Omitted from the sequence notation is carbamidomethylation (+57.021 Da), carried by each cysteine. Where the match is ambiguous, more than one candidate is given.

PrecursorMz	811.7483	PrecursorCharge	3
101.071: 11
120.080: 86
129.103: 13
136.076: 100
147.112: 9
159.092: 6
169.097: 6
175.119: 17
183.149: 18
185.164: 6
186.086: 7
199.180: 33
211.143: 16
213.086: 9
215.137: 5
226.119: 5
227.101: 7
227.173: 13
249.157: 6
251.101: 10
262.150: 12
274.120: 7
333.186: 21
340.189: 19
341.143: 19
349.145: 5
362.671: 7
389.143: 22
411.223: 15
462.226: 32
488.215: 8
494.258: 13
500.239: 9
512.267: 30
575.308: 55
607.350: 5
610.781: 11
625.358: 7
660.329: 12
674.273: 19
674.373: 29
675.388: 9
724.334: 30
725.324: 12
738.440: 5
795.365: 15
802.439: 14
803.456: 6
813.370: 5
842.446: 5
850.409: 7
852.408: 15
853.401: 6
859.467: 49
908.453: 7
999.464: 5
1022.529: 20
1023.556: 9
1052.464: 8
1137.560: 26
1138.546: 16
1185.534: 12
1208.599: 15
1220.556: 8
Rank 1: LIPIEATPENFADYGQVIEASR
Conf.: near certain
PTMs: none
Formula: C109H169N27O36
Error: +0.3 ppm
Explained intensity: 65%
Organism: Arabidopsis thaliana
Measured neutral mass: 2432.223 Da
Order not shown by the fragments: P3-T7, P8-F11
Explained peaks:
* 101.071 = imm(Q)
* 120.080 = imm(F)
* 136.076 = imm(Y)
* 175.119 = y1
* 183.149 = internal IP-CO
* 186.086 = internal GQ
* 199.180 = a2
* 211.143 = internal IP
* 227.101 = internal PE
* 227.173 = b2
* 262.150 = y2
* 333.186 = y3
* 341.143 = internal PEN
* 411.223 = internal PIEA
* 462.226 = y4
* 488.215 = internal PENF
* 512.267 = internal PIEAT
* 575.308 = y5
* 674.273 = internal PENFAD
* 674.373 = y6
* 738.440 = b7
* 802.439 = y7
* 842.446 = y8-NH3
* 859.467 = y8
* 1022.529 = y9
* 1137.560 = y10
* 1208.599 = y11

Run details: The sample was obtained from Arabidopsis thaliana. Conditions of this sample: strain: Col-0; material: seedling nuclei; time: 15-day-old seedlings; medium: MS medium with 1% sucrose; extract: nuclear protein extract. Peptides were generated by digestion with trypsin. The experiment used Q Exactive Plus as its mass spectrometer.